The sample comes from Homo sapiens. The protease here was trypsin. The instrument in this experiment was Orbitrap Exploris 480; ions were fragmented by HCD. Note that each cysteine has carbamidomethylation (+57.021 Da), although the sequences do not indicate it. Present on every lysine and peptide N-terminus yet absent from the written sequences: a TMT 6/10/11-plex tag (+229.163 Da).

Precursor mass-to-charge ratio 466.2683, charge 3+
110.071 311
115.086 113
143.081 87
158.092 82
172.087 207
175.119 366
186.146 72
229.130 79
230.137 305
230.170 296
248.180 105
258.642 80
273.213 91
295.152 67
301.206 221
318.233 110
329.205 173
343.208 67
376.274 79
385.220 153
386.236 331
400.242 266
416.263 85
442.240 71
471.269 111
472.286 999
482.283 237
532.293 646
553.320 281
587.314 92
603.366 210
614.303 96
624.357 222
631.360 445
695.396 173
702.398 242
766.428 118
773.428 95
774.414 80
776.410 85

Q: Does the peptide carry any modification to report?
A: None.

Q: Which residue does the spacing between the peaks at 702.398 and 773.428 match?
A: The distance between the peaks is 71.030, which fits the residue mass of alanine (A), 71.037.

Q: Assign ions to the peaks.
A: y1 +R (175.119); y4 +GLH (482.283); y5 +A (553.320); y6 +A (624.357); y7 +A (695.396); y8 +A (766.428); b4 (532.293); b5 +V (631.360); b6 +A (702.398); b7 +A (773.428); y1-NH3 (158.092); y2-NH3 (295.152); a5 (603.366); internal AA-CO (115.086); internal AA (143.081); imm(H) (110.071); whole tag (230.170)

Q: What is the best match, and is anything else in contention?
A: GSTGVAAAAGLHR (prob. 0.99)

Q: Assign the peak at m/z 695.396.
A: m/z 695.396: y7, the last 7 residues (AAAGLHR), charge 1+.

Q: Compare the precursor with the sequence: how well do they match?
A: The theoretical value, m/z 466.2668, yields a relative error of +3.2 ppm.